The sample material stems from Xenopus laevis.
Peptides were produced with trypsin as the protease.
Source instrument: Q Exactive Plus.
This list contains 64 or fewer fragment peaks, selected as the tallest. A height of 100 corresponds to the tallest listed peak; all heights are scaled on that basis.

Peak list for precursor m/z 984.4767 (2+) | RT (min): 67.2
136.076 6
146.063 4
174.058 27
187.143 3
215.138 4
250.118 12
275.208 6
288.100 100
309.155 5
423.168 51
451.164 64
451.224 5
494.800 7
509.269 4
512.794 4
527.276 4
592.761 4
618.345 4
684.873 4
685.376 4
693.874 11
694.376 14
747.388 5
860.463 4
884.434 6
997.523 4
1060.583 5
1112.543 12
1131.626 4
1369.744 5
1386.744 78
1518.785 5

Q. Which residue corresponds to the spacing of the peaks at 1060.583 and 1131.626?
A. A residue mass of 71.037, that of alanine (A), matches the observed gap of 71.043.

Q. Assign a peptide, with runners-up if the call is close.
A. (+42.01)-MNYMPGTASLIEDIDKK
Reliability: high
Competing matches: none in contention

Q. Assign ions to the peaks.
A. 275.208: y2, 618.345: y5, 747.388: y6, 860.463: y7, 1060.583: y9, 1131.626: y10, 1386.744: y13, 693.874: y13++, 174.058: b1, 288.100: b2, 451.164: b3, 684.873: y13-H2O++, 146.063: a1, 423.168: a3, 136.076: immonium Y, 685.376: y13-H2O++ isotope, 694.376: y13++ isotope

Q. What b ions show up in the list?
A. b1, b2 and b3.

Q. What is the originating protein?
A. U6 snRNA-associated Sm-like protein LSm1 (lsm1.L, A5D8N1), residues 1 to 17; it is shared, with other genes numbering 1.

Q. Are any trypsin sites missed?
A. 1, on the C-terminal side of K16.

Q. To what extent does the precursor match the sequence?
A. Theory gives m/z 984.4763; the error is then +0.4 ppm.